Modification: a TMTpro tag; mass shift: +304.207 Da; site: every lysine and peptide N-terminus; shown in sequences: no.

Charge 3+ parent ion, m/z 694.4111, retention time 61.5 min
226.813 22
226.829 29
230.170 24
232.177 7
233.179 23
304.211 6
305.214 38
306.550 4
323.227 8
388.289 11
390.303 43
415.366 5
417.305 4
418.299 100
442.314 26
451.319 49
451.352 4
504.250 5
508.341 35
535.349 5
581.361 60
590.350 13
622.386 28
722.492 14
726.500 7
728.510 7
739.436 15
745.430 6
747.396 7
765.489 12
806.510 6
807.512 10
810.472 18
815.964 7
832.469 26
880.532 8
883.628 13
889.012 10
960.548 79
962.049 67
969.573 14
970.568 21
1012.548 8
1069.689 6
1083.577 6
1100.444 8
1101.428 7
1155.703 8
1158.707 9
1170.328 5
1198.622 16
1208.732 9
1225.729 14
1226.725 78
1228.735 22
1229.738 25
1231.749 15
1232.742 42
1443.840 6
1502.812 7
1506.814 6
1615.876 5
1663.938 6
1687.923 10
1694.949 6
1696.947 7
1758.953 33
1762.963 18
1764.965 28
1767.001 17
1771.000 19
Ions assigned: b1 (418.299); b2 (581.361); y1 (451.319); a1 (390.303); intact tag (305.214); y9^2+ (832.469); y2^2+ (442.314); b5 (810.472); b8 (1198.622); b4 (739.436); y2 (883.628); b6 (1012.548); b9^2+ (815.964); b7 (1083.577); y9 (1663.938); y4 (1069.689); y7 (1443.840); y4^2+ (535.349)
Candidate: IYGTAW[Oxidation]ADKK (fairly high, 90%)
Calculated monoisotopic mass: 2080.2139 Da; Share of listed intensity explained: 33%; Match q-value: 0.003; Precursor neutral mass: 2080.211 Da; Order taken from the database: none

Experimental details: The proteins underwent trypsin digestion. Tandem mass spectra were obtained on Orbitrap Fusion Lumos.